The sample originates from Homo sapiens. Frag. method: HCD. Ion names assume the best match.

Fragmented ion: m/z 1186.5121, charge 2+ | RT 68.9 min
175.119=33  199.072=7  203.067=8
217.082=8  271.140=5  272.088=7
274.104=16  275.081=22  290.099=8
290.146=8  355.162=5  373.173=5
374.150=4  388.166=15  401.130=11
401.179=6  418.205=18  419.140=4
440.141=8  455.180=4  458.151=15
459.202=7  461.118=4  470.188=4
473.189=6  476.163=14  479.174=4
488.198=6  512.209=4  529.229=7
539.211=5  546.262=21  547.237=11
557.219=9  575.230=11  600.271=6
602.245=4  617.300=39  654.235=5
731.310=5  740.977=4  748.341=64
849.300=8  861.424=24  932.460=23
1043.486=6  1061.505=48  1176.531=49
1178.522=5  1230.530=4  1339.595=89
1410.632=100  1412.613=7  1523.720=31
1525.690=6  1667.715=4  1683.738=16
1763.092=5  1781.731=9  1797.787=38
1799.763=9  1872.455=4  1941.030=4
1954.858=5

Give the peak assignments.
175.119 y1 +R, 290.146 y2 +D, 418.205 y3 +Q, 546.262 y4 +Q, 617.300 y5 +A, 748.341 y6 +M, 861.424 y7 +I, 932.460 y8 +A, 1061.505 y9 +E, 1176.531 y10 +D, 1339.595 y11 +Y, 1410.632 y12 +A, 1523.720 y13 +L, 1683.738 y14 +C[Carbamidomethyl], 1797.787 y15 +N, 203.067 b2 +SD, 290.099 b3 +S, 419.140 b4 +E, 476.163 b5 +G, 575.230 b6 +V, 849.300 b8 +NC[Carbamidomethyl], 401.179 y3-NH3, 600.271 y5-NH3, 731.310 y6-NH3, 1043.486 y9-H2O, 272.088 b3-H2O, 401.130 b4-H2O, 458.151 b5-H2O, 557.219 b6-H2O, 547.237 a6, 199.072 int SE-H2O, 217.082 int SE, 271.140 int GVN, 274.104 int SEG, 275.081 int NC[Carbamidomethyl], 373.173 int SEGV, 374.150 int VNC[Carbamidomethyl], 388.166 int NC[Carbamidomethyl]L, 459.202 int NC[Carbamidomethyl]LA, 479.174 int AYDE

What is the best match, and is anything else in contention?
SDSEGVNC[Carbamidomethyl]LAYDEAIMAQQDR [high, 99%]